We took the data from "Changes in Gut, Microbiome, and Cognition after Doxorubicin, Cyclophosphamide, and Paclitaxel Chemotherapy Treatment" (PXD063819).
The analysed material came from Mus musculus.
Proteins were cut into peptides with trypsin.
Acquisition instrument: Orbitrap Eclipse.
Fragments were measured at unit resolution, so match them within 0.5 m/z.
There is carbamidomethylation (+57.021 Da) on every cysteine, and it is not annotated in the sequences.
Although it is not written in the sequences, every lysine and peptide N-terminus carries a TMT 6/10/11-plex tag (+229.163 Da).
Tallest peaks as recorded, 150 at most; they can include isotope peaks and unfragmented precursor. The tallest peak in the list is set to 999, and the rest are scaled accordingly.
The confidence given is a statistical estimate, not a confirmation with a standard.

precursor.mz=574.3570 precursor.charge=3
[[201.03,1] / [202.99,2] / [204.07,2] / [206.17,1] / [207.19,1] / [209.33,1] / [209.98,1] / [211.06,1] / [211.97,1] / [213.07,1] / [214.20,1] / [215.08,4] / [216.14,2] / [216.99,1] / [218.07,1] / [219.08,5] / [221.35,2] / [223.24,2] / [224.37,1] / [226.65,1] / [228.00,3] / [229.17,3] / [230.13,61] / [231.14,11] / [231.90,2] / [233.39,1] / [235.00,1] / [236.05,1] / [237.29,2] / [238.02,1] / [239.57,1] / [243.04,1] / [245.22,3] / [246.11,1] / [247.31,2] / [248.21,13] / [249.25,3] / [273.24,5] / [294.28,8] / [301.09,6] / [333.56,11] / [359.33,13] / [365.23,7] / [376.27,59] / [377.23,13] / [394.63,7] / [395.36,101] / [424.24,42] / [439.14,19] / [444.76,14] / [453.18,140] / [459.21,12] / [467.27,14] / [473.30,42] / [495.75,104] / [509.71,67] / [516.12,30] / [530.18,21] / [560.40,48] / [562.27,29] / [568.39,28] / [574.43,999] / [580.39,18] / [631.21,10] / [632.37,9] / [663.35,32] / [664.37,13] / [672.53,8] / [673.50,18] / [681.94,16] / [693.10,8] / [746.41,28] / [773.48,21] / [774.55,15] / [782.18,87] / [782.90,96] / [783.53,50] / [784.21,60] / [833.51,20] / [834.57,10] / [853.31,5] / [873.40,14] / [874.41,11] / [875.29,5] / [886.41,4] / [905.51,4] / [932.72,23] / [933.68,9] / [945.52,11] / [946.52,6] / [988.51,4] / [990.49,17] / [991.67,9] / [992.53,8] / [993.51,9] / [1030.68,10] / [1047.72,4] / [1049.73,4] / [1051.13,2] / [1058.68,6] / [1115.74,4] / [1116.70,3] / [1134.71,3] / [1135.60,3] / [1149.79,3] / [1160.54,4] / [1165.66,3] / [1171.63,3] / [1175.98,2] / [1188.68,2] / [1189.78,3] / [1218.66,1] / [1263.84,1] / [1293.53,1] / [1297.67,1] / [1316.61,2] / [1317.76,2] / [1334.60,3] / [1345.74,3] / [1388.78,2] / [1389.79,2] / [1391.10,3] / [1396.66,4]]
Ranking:
- KSDVGITWK	0.99
Matched intensity: 18% | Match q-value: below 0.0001 | Protein's organism: Mus musculus | Residues the ladder does not order: none
Ion assignments: 376.27 [y1], 562.27 [y2], 663.35 [y3], 833.51 [y5], 932.72 [y6], 467.27 [y6²⁺], 1047.72 [y7], 1134.71 [y8], 294.28 [b1²⁺], 395.36 [b3²⁺], 444.76 [b4²⁺], 945.52 [b5], 473.30 [b5²⁺], 1058.68 [b6], 530.18 [b6²⁺], 580.39 [b7²⁺], 1345.74 [b8], 673.50 [b8²⁺], 359.33 [y1-NH3], 377.23 [y1+i], 664.37 [y3+i], 834.57 [y5+i], 933.68 [y6+i], 946.52 [b5+i]